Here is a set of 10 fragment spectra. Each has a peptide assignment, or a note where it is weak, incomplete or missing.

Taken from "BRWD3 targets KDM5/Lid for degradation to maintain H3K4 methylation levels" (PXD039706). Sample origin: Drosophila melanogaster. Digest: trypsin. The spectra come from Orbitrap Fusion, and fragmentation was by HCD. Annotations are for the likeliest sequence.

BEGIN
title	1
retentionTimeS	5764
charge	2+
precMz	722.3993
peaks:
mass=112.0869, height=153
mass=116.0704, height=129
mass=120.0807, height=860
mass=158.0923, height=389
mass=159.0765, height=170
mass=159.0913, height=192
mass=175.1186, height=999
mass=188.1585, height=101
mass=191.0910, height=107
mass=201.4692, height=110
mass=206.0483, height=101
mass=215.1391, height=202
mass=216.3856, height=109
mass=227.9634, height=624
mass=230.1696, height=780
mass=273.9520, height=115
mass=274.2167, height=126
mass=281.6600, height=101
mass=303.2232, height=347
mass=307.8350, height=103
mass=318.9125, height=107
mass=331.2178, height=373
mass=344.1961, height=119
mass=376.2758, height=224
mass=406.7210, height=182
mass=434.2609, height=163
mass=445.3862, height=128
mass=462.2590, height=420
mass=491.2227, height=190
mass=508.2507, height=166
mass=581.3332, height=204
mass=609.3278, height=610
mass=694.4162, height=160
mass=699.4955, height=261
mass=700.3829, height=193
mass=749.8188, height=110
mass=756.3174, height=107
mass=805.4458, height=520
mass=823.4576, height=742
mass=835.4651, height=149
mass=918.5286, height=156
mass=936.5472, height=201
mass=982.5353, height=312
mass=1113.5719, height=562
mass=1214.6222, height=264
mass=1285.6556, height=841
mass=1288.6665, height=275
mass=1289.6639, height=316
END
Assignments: 175.1186 is y1, 508.2507 is y4, 835.4651 is y7, 982.5353 is y8, 1113.5719 is y9, 331.2178 is b1, 462.2590 is b2, 609.3278 is b3, 823.4576 is b5, 936.5472 is b6, 158.0923 is y1-NH3, 491.2227 is y4-NH3, 805.4458 is b5-H2O, 918.5286 is b6-H2O, 303.2232 is a1, 434.2609 is a2, 581.3332 is a3, 215.1391 is int(LT), 112.0869 is R-NH3 immonium, 120.0807 is F immonium, 230.1696 is cleaved tag
Potential peptides: {"[TMT6plex]-TMFLTLFGER": "high"}
Backbone bonds with an ion: 6 of 9
Organism: Drosophila melanogaster
Specificity: one end was not made by the enzyme

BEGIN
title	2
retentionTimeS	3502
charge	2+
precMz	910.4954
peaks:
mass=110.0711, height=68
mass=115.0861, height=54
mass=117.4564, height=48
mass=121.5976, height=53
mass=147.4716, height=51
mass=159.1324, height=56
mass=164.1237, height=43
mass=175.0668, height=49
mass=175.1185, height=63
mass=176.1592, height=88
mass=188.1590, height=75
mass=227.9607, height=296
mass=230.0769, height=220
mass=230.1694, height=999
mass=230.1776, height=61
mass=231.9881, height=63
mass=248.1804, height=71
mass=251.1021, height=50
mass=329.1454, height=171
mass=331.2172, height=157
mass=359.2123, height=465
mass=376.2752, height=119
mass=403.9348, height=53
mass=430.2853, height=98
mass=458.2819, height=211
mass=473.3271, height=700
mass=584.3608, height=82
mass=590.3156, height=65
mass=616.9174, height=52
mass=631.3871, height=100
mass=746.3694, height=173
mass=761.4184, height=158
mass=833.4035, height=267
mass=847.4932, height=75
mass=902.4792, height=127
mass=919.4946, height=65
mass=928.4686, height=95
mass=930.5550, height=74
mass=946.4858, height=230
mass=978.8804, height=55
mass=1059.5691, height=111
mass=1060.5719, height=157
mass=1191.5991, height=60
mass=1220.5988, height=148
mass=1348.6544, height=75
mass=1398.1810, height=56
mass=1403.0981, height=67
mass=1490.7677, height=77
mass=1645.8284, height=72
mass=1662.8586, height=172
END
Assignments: 376.2752 is y1, 473.3271 is y2, 761.4184 is y4, 359.2123 is b1, 458.2819 is b2, 746.3694 is b4, 833.4035 is b5, 946.4858 is b6, 1059.5691 is b7, 584.3608 is y3-NH3, 928.4686 is b6-H2O, 331.2172 is a1, 430.2853 is a2, 590.3156 is a3, 230.1694 is cleaved tag
Potential peptides: {"[TMT6plex]-EVC[Carbamidomethyl]QSILC[Carbamidomethyl]QPK[TMT6plex]": "high"}
Backbone bonds with an ion: 8 of 10

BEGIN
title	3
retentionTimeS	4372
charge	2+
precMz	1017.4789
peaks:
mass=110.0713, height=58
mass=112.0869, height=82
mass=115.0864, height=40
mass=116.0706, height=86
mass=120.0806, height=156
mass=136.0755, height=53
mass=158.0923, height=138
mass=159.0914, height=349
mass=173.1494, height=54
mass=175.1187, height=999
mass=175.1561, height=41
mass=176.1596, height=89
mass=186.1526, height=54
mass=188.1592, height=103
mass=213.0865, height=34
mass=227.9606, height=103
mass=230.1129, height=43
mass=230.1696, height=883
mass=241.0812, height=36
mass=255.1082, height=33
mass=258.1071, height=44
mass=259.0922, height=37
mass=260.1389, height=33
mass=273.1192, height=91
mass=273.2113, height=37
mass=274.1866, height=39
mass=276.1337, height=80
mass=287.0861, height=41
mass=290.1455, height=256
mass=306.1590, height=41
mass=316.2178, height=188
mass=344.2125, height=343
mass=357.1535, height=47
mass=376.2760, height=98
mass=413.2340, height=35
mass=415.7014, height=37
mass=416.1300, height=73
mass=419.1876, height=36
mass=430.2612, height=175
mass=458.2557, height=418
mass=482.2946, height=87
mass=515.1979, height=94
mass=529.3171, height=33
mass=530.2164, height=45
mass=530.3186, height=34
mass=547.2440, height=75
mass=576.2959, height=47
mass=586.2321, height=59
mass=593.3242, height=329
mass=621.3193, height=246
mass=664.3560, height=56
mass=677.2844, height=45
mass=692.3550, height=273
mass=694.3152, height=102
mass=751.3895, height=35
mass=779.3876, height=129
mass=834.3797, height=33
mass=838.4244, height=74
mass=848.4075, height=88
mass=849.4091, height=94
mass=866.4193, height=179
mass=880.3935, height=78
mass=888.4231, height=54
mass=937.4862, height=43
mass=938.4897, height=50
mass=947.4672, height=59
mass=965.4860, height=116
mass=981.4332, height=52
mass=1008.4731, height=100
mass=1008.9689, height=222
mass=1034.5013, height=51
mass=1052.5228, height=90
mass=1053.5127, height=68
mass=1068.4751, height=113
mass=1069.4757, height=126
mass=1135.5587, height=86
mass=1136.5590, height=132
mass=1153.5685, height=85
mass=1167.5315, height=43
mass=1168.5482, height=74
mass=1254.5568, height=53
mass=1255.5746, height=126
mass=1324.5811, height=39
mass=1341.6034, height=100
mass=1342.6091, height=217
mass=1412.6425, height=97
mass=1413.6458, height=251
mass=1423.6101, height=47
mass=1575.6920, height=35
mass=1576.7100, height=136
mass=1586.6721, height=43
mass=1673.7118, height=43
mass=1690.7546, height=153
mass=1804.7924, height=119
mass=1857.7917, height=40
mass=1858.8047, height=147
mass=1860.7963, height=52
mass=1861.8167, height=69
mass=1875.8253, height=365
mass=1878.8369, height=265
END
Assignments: 175.1187 is y1, 290.1455 is y2, 419.1876 is y3, 547.2440 is y4, 694.3152 is y5, 880.3935 is y6, 981.4332 is y7, 1068.4751 is y8, 1167.5315 is y9, 1341.6034 is y11, 1412.6425 is y12, 1575.6920 is y13, 344.2125 is b1, 458.2557 is b2, 621.3193 is b3, 692.3550 is b4, 779.3876 is b5, 866.4193 is b6, 965.4860 is b7, 1052.5228 is b8, 1153.5685 is b9, 158.0923 is y1-NH3, 273.1192 is y2-NH3, 530.2164 is y4-NH3, 677.2844 is y5-NH3, 1324.5811 is y11-NH3, 848.4075 is b6-H2O, 1034.5013 is b8-H2O, 1135.5587 is b9-H2O, 316.2178 is a1, 430.2612 is a2, 593.3242 is a3, 664.3560 is a4, 751.3895 is a5, 838.4244 is a6, 937.4862 is a7, 1008.4731 is prec-NH3++, 230.1129 is int(QE-CO), 258.1071 is int(QE), 276.1337 is int(FQ), 112.0869 is R-NH3 immonium, 120.0806 is F immonium, 136.0755 is Y immonium, 159.0914 is W immonium, 230.1696 is cleaved tag, 849.4091 is b6-H2O M+1, 938.4897 is a7 M+1, 1008.9689 is prec-NH3++ M+1, 1069.4757 is y8 M+1, 1136.5590 is b9-H2O M+1, 1342.6091 is y11 M+1, 1413.6458 is y12 M+1
Potential peptides: {"[TMT6plex]-NNYASSVSTWFQEDR with an M+1 precursor": "high"}
Backbone bonds with an ion: 14 of 14

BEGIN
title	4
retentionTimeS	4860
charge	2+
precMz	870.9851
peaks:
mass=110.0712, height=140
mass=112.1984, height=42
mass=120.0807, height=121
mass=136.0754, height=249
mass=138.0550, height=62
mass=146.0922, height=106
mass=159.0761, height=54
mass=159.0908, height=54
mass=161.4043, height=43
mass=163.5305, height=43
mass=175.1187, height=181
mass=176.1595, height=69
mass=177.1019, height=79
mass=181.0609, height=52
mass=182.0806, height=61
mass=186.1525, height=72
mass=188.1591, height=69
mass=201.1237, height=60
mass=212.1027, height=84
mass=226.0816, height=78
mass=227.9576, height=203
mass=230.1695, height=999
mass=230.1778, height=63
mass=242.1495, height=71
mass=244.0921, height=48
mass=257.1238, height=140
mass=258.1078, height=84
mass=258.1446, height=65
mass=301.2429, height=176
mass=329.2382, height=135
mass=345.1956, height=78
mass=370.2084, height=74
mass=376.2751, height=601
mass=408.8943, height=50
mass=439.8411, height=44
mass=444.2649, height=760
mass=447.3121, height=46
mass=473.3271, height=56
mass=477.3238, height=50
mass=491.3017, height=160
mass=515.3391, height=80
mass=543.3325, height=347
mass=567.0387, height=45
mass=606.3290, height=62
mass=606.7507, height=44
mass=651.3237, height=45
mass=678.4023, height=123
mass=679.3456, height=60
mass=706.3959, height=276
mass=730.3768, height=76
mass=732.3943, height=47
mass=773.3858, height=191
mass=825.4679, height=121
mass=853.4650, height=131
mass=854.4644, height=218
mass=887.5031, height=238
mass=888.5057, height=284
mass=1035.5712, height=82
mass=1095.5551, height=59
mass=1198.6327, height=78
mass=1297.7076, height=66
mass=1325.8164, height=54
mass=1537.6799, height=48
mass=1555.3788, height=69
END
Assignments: 376.2751 is y1, 491.3017 is y2, 606.3290 is y3, 887.5031 is y6, 329.2382 is b1, 444.2649 is b2, 543.3325 is b3, 706.3959 is b4, 853.4650 is b5, 301.2429 is a1, 515.3391 is a3, 678.4023 is a4, 825.4679 is a5, 120.0807 is F immonium, 136.0754 is Y immonium, 230.1695 is cleaved tag, 854.4644 is b5 M+1, 888.5057 is y6 M+1
Potential peptides: {"[TMT6plex]-VDVYFPAIDDK[TMT6plex] with an M+1 precursor": "high"}
Backbone bonds with an ion: 8 of 10
Organism: Drosophila melanogaster

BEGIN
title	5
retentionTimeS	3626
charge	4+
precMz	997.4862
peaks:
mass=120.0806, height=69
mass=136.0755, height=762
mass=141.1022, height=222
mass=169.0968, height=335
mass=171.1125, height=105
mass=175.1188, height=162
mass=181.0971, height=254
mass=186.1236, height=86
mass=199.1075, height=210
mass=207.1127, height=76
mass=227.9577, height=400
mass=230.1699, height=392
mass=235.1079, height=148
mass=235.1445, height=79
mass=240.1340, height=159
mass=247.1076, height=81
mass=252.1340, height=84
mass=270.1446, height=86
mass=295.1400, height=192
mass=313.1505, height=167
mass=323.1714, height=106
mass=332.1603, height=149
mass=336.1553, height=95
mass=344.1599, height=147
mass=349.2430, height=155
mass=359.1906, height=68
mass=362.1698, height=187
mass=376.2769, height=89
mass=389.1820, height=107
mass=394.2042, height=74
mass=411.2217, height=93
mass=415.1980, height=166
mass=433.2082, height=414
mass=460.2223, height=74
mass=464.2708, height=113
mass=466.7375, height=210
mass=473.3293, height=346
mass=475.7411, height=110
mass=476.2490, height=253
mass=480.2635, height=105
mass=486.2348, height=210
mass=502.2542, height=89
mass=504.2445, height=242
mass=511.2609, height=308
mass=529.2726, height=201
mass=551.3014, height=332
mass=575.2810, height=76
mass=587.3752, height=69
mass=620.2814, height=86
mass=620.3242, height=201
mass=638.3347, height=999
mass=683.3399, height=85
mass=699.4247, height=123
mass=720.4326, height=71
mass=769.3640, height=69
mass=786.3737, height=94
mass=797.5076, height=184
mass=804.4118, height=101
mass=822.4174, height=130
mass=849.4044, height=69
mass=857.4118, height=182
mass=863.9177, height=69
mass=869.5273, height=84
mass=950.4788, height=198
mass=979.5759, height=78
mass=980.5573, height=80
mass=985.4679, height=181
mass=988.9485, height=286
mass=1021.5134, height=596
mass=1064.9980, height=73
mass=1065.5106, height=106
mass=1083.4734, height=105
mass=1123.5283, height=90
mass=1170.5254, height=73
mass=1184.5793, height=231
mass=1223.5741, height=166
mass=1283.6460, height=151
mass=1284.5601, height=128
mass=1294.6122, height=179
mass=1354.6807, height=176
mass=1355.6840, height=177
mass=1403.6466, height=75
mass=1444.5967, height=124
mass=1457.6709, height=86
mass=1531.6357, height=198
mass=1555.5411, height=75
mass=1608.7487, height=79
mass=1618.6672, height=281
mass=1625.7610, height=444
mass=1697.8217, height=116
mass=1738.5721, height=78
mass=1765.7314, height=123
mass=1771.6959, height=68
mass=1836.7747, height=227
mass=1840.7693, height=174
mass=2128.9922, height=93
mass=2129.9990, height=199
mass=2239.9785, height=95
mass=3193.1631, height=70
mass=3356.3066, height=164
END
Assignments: 175.1188 is y1, 529.2726 is y4, 786.3737 is y6, 857.4118 is y7, 985.4679 is y8, 1223.5741 is y10, 1294.6122 is y11, 1457.6709 is y12, 1625.7610 is y14, 2128.9922 is y19, 1064.9980 is y19++, 480.2635 is b2, 551.3014 is b3, 638.3347 is b4, 822.4174 is b6, 950.4788 is b7, 1021.5134 is b8, 1184.5793 is b9, 1283.6460 is b10, 1354.6807 is b11, 511.2609 is y4-H2O, 1608.7487 is y14-NH3, 620.3242 is b4-H2O, 804.4118 is b6-H2O, 1697.8217 is b14-H2O, 240.1340 is int(AAP), 252.1340 is int(APT-H2O), 270.1446 is int(APT), 295.1400 is int(PSQ-H2O), 313.1505 is int(PSQ), 332.1603 is int(PAY), 336.1553 is int(TYA), 344.1599 is int(PTY-H2O), 362.1698 is int(PTY), 433.2082 is int(APTY), 504.2445 is int(PTYAA), 136.0755 is Y immonium, 230.1699 is cleaved tag, 1355.6840 is b11 M+1, 2129.9990 is y19 M+1
Potential peptides: {"[TMT6plex]-SYASPSQAYVAPTYAAPAYTAPAYATHQAEQPQER with an M+1 precursor": "high"}
Backbone bonds with an ion: 19 of 34
Organism: Drosophila melanogaster

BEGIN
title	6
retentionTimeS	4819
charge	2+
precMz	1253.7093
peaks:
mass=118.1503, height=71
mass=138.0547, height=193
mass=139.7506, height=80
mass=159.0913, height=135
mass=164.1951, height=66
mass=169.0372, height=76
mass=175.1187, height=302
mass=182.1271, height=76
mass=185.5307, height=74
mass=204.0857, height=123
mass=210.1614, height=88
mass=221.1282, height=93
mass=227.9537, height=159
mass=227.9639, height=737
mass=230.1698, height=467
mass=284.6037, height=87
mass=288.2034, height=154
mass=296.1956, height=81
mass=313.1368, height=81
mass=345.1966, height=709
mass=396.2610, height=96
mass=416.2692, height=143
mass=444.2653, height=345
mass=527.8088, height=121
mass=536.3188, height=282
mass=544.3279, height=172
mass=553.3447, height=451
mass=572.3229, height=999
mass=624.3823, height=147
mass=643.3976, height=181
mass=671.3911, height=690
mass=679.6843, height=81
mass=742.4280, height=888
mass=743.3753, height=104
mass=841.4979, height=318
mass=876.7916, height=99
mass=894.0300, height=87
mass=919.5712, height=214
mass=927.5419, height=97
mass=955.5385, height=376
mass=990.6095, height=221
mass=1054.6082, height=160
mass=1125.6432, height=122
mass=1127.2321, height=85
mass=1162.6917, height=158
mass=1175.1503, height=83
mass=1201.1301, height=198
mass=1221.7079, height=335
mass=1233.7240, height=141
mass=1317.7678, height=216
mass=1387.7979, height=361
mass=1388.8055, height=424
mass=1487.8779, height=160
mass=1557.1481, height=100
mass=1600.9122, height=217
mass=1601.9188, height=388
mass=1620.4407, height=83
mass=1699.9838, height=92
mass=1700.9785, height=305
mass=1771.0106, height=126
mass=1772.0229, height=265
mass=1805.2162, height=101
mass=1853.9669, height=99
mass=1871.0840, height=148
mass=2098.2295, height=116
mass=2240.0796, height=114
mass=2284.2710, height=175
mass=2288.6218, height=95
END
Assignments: 175.1187 is y1, 288.2034 is y2, 553.3447 is y5, 624.3823 is y6, 919.5712 is y9, 990.6095 is y10, 1162.6917 is y12, 1233.7240 is y13, 345.1966 is b1, 444.2653 is b2, 572.3229 is b3, 671.3911 is b4, 742.4280 is b5, 841.4979 is b6, 955.5385 is b7, 1054.6082 is b8, 1125.6432 is b9, 536.3188 is y5-NH3, 1387.7979 is y15-CH4SO, 1600.9122 is y17-CH4SO, 1699.9838 is y18-CH4SO, 1771.0106 is y19-CH4SO, 416.2692 is a2, 544.3279 is a3, 643.3976 is a4, 927.5419 is a7, 296.1956 is int(PVV), 230.1698 is cleaved tag, 1388.8055 is y15-CH4SO M+1, 1601.9188 is y17-CH4SO M+1, 1700.9785 is y18-CH4SO M+1, 1772.0229 is y19-CH4SO M+1
Potential peptides: {"[TMT6plex]-DVQVAVNVAM[Oxidation]AATAPVVAPPALR with an M+1 precursor": "high"}
Backbone bonds with an ion: 17 of 22

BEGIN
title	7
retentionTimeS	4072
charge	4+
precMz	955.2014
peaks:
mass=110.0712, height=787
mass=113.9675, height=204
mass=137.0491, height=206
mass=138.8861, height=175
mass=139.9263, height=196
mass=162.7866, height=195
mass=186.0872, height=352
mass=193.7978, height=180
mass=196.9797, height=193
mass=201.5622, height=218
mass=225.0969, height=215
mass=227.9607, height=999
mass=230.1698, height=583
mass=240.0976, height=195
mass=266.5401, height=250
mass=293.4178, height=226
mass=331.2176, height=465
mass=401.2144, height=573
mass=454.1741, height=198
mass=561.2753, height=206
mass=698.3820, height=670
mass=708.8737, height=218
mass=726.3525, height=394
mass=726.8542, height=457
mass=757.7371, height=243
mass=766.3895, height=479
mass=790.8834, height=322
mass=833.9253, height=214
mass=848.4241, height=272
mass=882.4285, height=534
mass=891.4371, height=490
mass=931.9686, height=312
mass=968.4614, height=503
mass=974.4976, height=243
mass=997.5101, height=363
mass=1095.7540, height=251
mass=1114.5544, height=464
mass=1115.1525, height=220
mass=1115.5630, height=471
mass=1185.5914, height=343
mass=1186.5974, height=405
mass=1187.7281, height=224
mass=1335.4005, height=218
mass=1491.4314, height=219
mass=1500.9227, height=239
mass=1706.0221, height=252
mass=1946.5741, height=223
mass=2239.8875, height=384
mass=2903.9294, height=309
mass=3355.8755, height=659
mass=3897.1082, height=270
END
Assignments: 401.2144 is y3, 698.3820 is y6, 708.8737 is b11++, 766.3895 is b12++, 891.4371 is b14++, 997.5101 is b16++, 882.4285 is b14-H2O++, 931.9686 is b15-H2O++, 110.0712 is H immonium, 230.1698 is cleaved tag
Potential peptides: {"[TMT6plex]-LVGANTEHDHIDYSVIQGQVC[Carbamidomethyl]DYC[Carbamidomethyl]DPTVPER with an M+1 precursor": "low"}

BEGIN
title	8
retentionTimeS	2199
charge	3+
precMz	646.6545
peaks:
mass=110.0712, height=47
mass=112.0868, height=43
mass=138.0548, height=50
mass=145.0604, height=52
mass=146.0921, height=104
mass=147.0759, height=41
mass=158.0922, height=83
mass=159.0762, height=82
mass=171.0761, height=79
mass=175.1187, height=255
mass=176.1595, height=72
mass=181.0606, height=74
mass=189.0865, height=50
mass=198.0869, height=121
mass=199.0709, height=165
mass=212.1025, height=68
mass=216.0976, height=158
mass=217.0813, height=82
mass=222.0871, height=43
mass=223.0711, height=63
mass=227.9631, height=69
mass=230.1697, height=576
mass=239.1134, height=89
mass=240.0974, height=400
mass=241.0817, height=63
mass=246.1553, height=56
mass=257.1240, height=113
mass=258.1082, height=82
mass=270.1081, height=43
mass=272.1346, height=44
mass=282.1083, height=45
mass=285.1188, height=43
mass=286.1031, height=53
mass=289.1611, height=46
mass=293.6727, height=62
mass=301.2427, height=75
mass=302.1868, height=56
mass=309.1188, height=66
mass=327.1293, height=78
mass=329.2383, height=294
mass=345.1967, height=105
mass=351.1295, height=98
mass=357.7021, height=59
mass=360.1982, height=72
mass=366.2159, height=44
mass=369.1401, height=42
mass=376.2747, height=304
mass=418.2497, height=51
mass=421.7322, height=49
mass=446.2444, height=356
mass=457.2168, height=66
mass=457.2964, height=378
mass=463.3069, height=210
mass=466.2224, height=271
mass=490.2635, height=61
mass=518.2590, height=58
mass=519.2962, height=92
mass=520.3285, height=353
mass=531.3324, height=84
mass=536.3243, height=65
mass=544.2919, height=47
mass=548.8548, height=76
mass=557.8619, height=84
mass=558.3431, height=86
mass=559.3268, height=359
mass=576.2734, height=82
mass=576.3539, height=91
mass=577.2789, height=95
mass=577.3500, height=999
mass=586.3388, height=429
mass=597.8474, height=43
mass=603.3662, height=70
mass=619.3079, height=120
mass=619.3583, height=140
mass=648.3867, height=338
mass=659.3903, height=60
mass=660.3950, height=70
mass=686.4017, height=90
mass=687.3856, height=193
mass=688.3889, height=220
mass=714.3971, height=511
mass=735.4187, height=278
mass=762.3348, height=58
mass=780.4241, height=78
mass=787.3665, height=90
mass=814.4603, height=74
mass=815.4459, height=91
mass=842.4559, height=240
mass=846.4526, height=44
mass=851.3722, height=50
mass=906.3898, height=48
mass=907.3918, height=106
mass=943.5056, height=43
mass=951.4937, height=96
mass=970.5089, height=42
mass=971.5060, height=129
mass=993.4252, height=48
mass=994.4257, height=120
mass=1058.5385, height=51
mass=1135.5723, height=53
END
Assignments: 175.1187 is y1, 289.1611 is y2, 360.1982 is y3, 576.2734 is y5, 762.3348 is y7, 906.3898 is y9, 993.4252 is y10, 345.1967 is b1, 446.2444 is b2, 559.3268 is b3, 687.3856 is b4, 815.4459 is b5, 943.5056 is b6, 158.0922 is y1-NH3, 272.1346 is y2-NH3, 787.3665 is y15-H2O++, 418.2497 is a2, 531.3324 is a3, 659.3903 is a4, 112.0868 is R-NH3 immonium, 230.1697 is cleaved tag, 577.2789 is y5 M+1, 660.3950 is a4 M+1, 688.3889 is b4 M+1, 907.3918 is y9 M+1, 994.4257 is y10 M+1
Potential peptides: {"[TMT6plex]-DTLQQQSGSDASEANR with an M+2 precursor": "fairly high"}
Backbone bonds with an ion: 12 of 15

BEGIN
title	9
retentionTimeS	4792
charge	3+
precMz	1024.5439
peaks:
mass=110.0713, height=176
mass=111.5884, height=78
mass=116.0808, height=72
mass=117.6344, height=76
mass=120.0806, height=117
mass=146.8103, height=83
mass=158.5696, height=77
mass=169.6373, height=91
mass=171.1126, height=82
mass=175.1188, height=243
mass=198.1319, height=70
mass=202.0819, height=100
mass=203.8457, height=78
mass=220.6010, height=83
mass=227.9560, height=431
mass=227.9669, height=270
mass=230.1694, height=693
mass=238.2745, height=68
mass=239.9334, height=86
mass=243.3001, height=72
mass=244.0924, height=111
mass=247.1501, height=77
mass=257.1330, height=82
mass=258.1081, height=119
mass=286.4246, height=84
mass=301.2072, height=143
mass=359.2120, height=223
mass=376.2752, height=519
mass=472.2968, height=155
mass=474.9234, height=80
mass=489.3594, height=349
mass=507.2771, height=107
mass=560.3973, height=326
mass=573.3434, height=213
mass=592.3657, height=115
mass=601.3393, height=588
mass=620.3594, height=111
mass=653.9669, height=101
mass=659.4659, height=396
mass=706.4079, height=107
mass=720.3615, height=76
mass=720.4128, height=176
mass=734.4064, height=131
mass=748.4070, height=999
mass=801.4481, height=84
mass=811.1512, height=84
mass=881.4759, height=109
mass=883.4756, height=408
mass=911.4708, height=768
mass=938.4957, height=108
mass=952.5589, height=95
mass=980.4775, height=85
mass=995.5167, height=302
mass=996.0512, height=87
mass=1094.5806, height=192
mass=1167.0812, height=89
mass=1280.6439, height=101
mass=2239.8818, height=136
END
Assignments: 376.2752 is y1, 489.3594 is y2, 560.3973 is y3, 659.4659 is y4, 507.2771 is b2, 620.3594 is b3, 734.4064 is b4, 881.4759 is b5, 938.4957 is b6, 995.5167 is b7, 1094.5806 is b8, 1280.6439 is b10, 592.3657 is a3, 706.4079 is a4, 244.0924 is int(GEG), 120.0806 is F immonium, 230.1694 is cleaved tag
Potential peptides: {"[TMT6plex]-YNINFGGVGEGESNEVAATSSVVAIK[TMT6plex] with an M+1 precursor": "fairly high"}
Backbone bonds with an ion: 12 of 25
Organism: Drosophila melanogaster

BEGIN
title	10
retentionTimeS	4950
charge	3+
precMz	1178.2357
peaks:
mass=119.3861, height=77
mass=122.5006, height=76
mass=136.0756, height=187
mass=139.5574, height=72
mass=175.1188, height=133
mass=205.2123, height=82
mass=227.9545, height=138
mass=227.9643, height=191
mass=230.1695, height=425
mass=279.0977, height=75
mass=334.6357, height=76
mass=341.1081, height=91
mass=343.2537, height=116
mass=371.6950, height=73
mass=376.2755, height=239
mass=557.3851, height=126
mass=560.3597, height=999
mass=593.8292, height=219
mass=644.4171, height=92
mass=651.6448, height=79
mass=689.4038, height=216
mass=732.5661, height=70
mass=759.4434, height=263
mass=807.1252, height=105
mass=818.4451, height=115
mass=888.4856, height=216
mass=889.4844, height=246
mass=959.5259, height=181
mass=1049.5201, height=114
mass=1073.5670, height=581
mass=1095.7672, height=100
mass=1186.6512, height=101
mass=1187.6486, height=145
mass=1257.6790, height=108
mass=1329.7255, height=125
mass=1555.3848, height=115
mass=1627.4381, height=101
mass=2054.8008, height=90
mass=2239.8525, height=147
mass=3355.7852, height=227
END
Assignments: 376.2755 is y1, 560.3597 is y3, 689.4038 is y4, 818.4451 is y5, 889.4844 is y6, 1049.5201 is y7, 343.2537 is b1, 557.3851 is b3, 644.4171 is b4, 759.4434 is b5, 888.4856 is b6, 959.5259 is b7, 1073.5670 is b8, 1186.6512 is b9, 1257.6790 is b10, 279.0977 is int(YD), 136.0756 is Y immonium, 230.1695 is cleaved tag, 1187.6486 is b9 M+1
Potential peptides: {"[TMT6plex]-ITLSDEANIAAYDGADYLENNC[Carbamidomethyl]AEEPSK[TMT6plex] with an M+1 precursor": "high"}
Backbone bonds with an ion: 15 of 27
Organism: Drosophila melanogaster